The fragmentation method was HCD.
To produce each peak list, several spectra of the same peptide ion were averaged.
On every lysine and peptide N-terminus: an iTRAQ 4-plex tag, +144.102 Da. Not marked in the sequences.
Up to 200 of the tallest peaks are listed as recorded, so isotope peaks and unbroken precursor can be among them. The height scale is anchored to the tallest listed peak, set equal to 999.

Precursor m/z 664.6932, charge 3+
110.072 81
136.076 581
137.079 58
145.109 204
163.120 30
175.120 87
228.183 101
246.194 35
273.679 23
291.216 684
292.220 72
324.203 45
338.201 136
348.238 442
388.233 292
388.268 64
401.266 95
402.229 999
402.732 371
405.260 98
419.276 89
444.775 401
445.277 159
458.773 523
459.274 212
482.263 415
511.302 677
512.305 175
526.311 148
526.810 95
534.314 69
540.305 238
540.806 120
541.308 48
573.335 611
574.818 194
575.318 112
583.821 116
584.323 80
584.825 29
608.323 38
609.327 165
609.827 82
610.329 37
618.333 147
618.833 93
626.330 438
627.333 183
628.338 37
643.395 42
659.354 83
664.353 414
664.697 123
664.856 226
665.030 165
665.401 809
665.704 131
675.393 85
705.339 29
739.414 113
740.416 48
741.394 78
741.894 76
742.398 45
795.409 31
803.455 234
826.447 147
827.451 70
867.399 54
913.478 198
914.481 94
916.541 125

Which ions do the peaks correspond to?
291.22 → y1 +K
348.24 → y2 +G
511.30 → y3 +Y
626.33 → y4 +D
739.41 → y5 +L
826.45 → y6 +S
913.48 → y7 +S
659.35 → y10++ +QIY
273.68 → b2++ +EK
675.39 → b3 +E
338.20 → b3++
803.46 → b4 +Q
402.23 → b4++
916.54 → b5 +I
458.77 → b5++
540.31 → b6++ +Y
583.82 → b7++ +S
741.39 → b10++ +SLD
608.32 → y4-H2O
574.82 → b7-H2O++
618.33 → b8-H2O++
664.70 → p+++
643.40 → int(KEQI)
136.08 → Imm-Y
145.11 → cleaved tag
137.08 → Imm-Y M+1
292.22 → y1 M+1
402.73 → b4++ M+1
459.27 → b5++ M+1
512.31 → y3 M+1
540.81 → b6++ M+1
541.31 → b6++ M+2
575.32 → b7-H2O++ M+1
584.32 → b7++ M+1
584.83 → b7++ M+2
618.83 → b8-H2O++ M+1
627.33 → y4 M+1
628.34 → y4 M+2
665.03 → p+++ M+1
740.42 → y5 M+1
741.89 → b10++ M+1
742.40 → b10++ M+2
827.45 → y6 M+1
914.48 → y7 M+1

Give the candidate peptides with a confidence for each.
EKEQIYSSLDYGK
How sure: secure
Other possibilities: none